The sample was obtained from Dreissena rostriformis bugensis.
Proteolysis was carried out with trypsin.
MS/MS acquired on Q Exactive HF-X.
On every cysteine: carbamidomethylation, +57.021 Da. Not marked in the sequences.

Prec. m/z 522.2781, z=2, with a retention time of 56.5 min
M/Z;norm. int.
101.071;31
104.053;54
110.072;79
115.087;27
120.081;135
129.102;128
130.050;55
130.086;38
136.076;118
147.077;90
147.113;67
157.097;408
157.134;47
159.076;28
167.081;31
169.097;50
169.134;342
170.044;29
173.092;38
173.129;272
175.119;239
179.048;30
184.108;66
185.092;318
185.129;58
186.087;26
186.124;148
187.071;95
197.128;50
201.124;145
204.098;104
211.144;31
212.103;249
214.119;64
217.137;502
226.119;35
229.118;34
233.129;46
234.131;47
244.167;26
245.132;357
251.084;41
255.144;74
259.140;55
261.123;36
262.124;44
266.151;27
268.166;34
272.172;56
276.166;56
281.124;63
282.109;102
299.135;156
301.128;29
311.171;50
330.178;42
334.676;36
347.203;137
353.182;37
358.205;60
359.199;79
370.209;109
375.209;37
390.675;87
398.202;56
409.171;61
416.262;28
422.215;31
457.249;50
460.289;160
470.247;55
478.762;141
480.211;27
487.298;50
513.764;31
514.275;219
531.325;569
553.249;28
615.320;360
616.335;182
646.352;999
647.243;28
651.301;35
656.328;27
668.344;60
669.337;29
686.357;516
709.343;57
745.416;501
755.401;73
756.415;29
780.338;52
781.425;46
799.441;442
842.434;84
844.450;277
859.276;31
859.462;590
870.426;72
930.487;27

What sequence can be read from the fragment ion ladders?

The neutral mass of the precursor (m/z 522.2781, 2+) is 1042.542 Da.

y fragments, read from the C-terminus, starting with one water and one proton (19.018):
y1 175.119: +156.101 = R
y2 276.166: +101.047 = T
y3 347.203: +71.037 = A
y4 460.289: +113.086 = L/I
y5 531.325: +71.036 = A
y6 646.352: +115.027 = D
y7 745.416: +99.064 = V
y8 859.462: +114.046 = N
From the last y ion to the intact peptide (MH+): 184.09 = a gap (could be P + S, in either order)

From a start of one proton (1.007), the b ions read from the N-terminal end:
b2 185.092: +184.085 = a gap (could be P + S, in either order)
b3 299.135: +114.043 = N
b4 398.202: +99.067 = V

The steps fix [184.085]NVDALATR, where a mass stands for residues that they leave open. L is written for L/I.

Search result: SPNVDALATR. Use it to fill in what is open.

The gap of 184.085 is SP, calculated 184.085.
The peptide's calculated mass is 1042.541 Da.

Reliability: 0.99
Interpreted peaks:
175.12: y1
276.17: y2
347.20: y3
460.29: y4
531.33: y5
646.35: y6
745.42: y7
859.46: y8
478.76: y9++
185.09: b2
299.14: b3
398.20: b4
259.14: y2-NH3
330.18: y3-NH3
842.43: y8-NH3
470.25: y9-NH3++
167.08: b2-H2O
281.12: b3-H2O
282.11: b3-NH3
157.10: a2
370.21: a4
513.76: parent-NH3++
311.17: internal-PNV